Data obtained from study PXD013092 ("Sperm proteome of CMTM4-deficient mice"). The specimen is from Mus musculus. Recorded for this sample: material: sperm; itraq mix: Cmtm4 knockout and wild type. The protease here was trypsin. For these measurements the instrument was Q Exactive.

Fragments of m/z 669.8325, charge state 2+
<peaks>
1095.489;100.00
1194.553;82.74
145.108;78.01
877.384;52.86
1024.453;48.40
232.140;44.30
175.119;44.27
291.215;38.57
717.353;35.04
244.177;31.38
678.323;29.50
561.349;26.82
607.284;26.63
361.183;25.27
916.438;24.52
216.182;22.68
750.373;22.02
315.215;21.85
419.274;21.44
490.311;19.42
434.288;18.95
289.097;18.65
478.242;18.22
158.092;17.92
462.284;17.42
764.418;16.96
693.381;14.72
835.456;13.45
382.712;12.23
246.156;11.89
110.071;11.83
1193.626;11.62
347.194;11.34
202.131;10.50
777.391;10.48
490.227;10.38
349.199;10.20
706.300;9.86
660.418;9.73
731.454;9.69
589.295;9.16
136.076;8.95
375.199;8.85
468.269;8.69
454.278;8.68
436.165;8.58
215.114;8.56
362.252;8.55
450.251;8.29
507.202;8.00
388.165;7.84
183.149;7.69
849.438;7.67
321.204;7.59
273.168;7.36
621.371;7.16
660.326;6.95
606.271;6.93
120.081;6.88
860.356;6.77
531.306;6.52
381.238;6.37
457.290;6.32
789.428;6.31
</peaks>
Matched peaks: {"y1": 175.119, "y2": 232.140, "y3": 361.183, "y4": 490.227, "y5": 589.295, "y6": 660.326, "y7": 717.353, "y8": 877.384, "y9": 1024.453, "y10": 1095.489, "b1": 244.177, "b2": 315.215, "b3": 462.284, "b6": 750.373, "b7": 849.438, "y1-17": 158.092, "y2-17": 215.114, "y8-17": 860.356, "a1": 216.182, "a3": 434.288, "internal C[Carbamidomethyl]GA": 289.097, "internal C[Carbamidomethyl]GAV": 388.165, "internal AFC[Carbamidomethyl]G": 436.165, "Imm-F": 120.081, "tag ion": 145.108}
Hits:
- [iTRAQ4plex]-VAFC[Carbamidomethyl]GAVEEGR | 99%
Mods: an iTRAQ 4-plex tag on the N-terminus and carbamidomethylation on C4
Elemental formula: C54[13C]3H91N16[15N]O18S
Theoretical neutral mass: 1337.6520 Da
Share of listed intensity explained: 54%
From protein: Aldehyde dehydrogenase family 16 member A1 (Aldh16a1, Q571I9)
Position in protein: 246-256
Protein's organism: Mus musculus
Measured neutral mass: 1337.650 Da